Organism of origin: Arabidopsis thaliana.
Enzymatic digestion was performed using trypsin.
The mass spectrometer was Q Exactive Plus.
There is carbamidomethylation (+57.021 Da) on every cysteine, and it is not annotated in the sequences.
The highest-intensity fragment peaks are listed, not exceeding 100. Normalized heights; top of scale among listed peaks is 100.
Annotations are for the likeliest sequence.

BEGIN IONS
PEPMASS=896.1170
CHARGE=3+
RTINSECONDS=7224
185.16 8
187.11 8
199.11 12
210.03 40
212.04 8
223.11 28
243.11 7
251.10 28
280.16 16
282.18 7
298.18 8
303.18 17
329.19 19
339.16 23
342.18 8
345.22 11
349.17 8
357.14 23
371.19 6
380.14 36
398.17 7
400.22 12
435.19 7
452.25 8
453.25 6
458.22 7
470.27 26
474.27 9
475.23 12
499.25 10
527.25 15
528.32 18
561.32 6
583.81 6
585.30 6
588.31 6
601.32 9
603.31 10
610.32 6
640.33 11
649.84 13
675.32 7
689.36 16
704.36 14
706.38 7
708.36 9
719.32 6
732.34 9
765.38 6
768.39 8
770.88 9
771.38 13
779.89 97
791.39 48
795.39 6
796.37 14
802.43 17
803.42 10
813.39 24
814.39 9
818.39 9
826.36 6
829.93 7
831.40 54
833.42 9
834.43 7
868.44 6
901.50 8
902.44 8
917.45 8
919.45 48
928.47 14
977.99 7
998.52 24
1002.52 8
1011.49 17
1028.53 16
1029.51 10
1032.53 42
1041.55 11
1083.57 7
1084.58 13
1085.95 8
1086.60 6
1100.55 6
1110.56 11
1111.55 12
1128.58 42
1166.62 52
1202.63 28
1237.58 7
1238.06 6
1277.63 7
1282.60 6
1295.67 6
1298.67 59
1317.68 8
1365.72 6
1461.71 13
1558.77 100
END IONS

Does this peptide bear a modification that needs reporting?
None.

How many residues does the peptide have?
26 residues long.

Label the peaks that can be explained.
y3 +AVR 345.22 | y4 +E 474.27 | y5 +E 603.31 | y6 +T 704.36 | y7 +S 791.39 | y8 +Q 919.45 | y9 +L 1032.53 | y11 +GL 1202.63 | y12 +D 1317.68 | y14 +GS 1461.71 | y15 +P 1558.77 | y15^2+ 779.89 | y19^2+ 977.99 | b6 675.32 | b7 +G 732.34 | b8 +V 831.40 | b9 +P 928.47 | b10 +T 1029.51 | b11 +V 1128.58 | b16^2+ 771.38 | y5-18 585.30 | y8-17 902.44 | y15-18^2+ 770.88 | b8-18 813.39 | b8-17 814.39 | b10-18 1011.49 | b11-18 1110.56 | b11-17 1111.55 | int(PT) 199.11 | int(NAG) 243.11 | int(VPT-18) 280.16 | int(VPT) 298.18 | int(NAGV) 342.18 | int(PGSD) 357.14 | int(PTVPG) 452.25 | int(PGSDGL) 527.25

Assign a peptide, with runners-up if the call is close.
ETMKNAGVPTVPGSDGLLQSTEEAVR (firm)